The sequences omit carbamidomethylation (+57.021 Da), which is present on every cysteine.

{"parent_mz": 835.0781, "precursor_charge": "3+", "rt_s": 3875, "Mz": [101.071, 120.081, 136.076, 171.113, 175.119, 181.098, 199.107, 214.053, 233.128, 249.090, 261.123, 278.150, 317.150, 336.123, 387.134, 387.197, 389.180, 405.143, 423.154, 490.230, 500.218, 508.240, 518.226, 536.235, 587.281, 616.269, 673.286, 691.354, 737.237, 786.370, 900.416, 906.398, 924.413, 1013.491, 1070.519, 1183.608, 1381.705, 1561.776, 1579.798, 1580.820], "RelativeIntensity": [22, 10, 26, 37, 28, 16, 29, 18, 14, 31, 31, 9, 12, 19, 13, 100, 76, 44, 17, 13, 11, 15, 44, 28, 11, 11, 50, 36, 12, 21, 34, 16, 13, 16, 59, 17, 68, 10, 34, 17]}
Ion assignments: y1 +R (175.12), y3 +PD (387.20), y5 +ND (616.27), y6 +G (673.29), y7 +L (786.37), y8 +N (900.42), y9 +L (1013.49), y10 +G (1070.52), y11 +L (1183.61), y13 +PT (1381.71), y13^2 (691.35), y15 +PT (1579.80), b2 +TM(+15.99) (249.09), b3 +S (336.12), b4 +S (423.15), b5 +I (536.24), b8 +PYQ (924.41), y15-H2O (1561.78), b4-H2O (405.14), b5-H2O (518.23), b8-H2O (906.40), a5 (508.24), int(LG) (171.11), int(PT-H2O) (181.10), int(PT) (199.11), int(PY-CO) (233.13), int(PY) (261.12), int(PYQ) (389.18), int(YQPT) (490.23), int(PYQPT) (587.28), immonium Q (101.07), immonium Y (136.08), y15 M+1 (1580.82)
Peptide: TM(+15.99)SSIPYQPTPTLGLNLGNDPDR
Probability: 99%
Modifications: oxidation on M2; Matched intensity: 92%; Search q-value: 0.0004

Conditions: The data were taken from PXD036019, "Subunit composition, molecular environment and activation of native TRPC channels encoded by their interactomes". The study's record names Mus musculus and Rattus norvegicus. Recorded for this sample: material: brain plasma membrane-enriched fraction; genotype: TRPC1 knockout; treatment: affinity purification with anti-TRPC1 antibodies (1A+1B); extract: solubilised in ComplexioLyte CL-91. The protease here was trypsin.